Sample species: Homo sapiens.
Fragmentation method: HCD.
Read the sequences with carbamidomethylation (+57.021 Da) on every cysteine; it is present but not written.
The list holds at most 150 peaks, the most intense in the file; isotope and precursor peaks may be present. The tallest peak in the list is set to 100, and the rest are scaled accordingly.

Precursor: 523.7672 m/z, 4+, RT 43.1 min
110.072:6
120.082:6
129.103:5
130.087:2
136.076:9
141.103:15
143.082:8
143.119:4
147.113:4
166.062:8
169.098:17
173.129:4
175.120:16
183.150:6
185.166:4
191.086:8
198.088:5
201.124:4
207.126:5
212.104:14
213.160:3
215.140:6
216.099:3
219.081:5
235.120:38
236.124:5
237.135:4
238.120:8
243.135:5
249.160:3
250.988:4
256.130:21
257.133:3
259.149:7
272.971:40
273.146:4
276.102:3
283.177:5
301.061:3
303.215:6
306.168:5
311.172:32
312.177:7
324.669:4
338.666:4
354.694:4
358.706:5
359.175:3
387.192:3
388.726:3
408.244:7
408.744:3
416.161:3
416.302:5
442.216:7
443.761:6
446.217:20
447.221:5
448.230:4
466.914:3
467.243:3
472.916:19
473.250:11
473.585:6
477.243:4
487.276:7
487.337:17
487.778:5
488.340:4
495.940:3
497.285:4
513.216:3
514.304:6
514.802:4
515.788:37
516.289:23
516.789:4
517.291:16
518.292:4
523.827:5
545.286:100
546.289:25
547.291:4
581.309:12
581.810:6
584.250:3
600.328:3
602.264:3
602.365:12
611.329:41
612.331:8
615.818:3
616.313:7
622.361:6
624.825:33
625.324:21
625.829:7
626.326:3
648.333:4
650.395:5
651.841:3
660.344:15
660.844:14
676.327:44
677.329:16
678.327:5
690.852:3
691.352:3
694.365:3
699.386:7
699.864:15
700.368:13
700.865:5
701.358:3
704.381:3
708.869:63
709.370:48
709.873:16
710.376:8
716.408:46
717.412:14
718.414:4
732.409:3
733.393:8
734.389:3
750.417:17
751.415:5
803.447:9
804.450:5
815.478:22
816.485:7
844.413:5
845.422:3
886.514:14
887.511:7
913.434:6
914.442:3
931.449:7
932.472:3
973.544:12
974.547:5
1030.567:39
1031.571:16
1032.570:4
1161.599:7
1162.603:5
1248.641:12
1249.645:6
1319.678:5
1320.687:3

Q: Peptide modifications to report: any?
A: No.

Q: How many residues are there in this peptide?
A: Length: 20 residues.

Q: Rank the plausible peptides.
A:
1. PHPNVMPASMGSAVNDALKR (confidence 99%)

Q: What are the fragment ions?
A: 110.07 = immonium H; 141.10 = internal PA-CO; 169.10 = internal PA; 175.12 = y1; 191.09 = internal SM-CO; 198.09 = internal GSA-H2O; 207.13 = a2; 212.10 = internal PN; 216.10 = internal GSA; 219.08 = internal SM; 235.12 = b2; 236.12 = b2 13C; 238.12 = internal PAS-H2O; 256.13 = internal PAS; 257.13 = internal PAS 13C; 273.15 = b5++; 276.10 = internal SMG; 303.22 = y2; 311.17 = internal PNV; 312.18 = internal PNV 13C; 338.67 = b6++; 358.71 = y6++; 387.19 = b7++; 408.24 = y7++; 408.74 = y7++ 13C; 416.30 = y3; 442.22 = internal PNVM; 443.76 = y8++; 446.22 = b4; 447.22 = b4 13C; 448.23 = internal HPNV; 472.92 = y14+++; 473.25 = y14+++ 13C; 473.59 = y14+++ 13C2; 487.28 = y9++; 487.34 = y4; 487.78 = y9++ 13C; 488.34 = y4 13C; 515.79 = y10++; 516.29 = y10++ 13C; 516.79 = y10++ 13C2; 517.29 = a5; 518.29 = a5 13C; 545.29 = b5; 546.29 = b5 13C; 547.29 = b5 13C2; 581.31 = y11++; 581.81 = y11++ 13C; 602.37 = y5; 615.82 = y12-H2O++; 616.31 = y12-NH3++; 624.83 = y12++; 625.32 = y12++ 13C; 625.83 = y12++ 13C2; 626.33 = y12++ 13C3; 648.33 = a6; 660.34 = y13++; 660.84 = y13++ 13C; 676.33 = b6; 677.33 = b6 13C; 678.33 = b6 13C2; 699.39 = y6-NH3; 699.86 = y14-H2O++; 700.37 = y14-H2O++ 13C; 700.87 = y14-H2O++ 13C2; 708.87 = y14++; 709.37 = y14++ 13C; 709.87 = y14++ 13C2; 710.38 = y14++ 13C3; 716.41 = y6; 717.41 = y6 13C; 718.41 = y6 13C2; 815.48 = y7; 816.49 = y7 13C; 844.41 = b8; 845.42 = b8 13C; 886.51 = y8; 887.51 = y8 13C; 913.43 = b9-H2O; 914.44 = b9-H2O 13C; 931.45 = b9; 973.54 = y9; 974.55 = y9 13C; 1030.57 = y10; 1031.57 = y10 13C; 1032.57 = y10 13C2; 1161.60 = y11; 1162.60 = y11 13C; 1248.64 = y12; 1249.65 = y12 13C; 1319.68 = y13; 1320.69 = y13 13C

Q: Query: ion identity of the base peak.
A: m/z: 545.286 | Ion: b5 | Description: the first 5 residues (PHPNV), charge 1+

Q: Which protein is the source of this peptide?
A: Homeobox protein Meis2 (MEIS2, O14770), residues 56 to 75.

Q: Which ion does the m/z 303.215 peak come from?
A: The peak at m/z 303.215 belongs to y2, i.e. the last 2 residues (KR), charge 1+.